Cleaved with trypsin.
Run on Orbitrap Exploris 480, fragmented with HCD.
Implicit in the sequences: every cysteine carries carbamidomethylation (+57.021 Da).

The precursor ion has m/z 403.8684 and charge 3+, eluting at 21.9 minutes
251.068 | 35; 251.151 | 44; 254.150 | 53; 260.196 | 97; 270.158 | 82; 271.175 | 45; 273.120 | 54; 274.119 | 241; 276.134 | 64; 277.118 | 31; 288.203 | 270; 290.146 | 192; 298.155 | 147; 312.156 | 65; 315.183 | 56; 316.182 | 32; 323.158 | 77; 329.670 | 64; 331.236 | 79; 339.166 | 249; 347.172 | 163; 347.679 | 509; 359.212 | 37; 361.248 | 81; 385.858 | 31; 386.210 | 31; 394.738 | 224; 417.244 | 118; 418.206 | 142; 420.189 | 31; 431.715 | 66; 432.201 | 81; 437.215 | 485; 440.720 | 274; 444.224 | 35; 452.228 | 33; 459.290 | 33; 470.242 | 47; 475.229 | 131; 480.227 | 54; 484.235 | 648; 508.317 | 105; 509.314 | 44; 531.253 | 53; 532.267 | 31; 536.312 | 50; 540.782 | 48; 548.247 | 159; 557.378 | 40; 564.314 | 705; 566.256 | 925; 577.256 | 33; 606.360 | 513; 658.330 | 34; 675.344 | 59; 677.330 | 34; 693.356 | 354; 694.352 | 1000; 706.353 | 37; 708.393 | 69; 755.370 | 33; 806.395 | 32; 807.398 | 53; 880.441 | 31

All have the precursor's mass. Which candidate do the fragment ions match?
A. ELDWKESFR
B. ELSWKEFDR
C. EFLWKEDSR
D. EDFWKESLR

ELSWKEFDR, candidate B. The b and y ion matches total 2 for A, 8 for B, 2 for C and 2 for D.

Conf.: very high
Fragment matches: 273.120 = y2-NH3, 274.119 = int(SW), 277.118 = int(EF), 290.146 = y2, 312.156 = b3-H2O, 315.183 = int(WK), 323.158 = y7(3+), 339.166 = y5-NH3(2+), 347.679 = y5(2+), 420.189 = y3-NH3, 431.715 = y6-H2O(2+), 432.201 = y6-NH3(2+), 437.215 = y3, 440.720 = y6(2+), 444.224 = int(WKE), 475.229 = y7-H2O(2+), 484.235 = y7(2+), 531.253 = int(SWKE), 532.267 = y8-NH3(2+), 540.782 = y8(2+), 548.247 = y4-H2O, 566.256 = y4, 677.330 = y5-NH3, 694.352 = y5, 755.370 = b6-H2O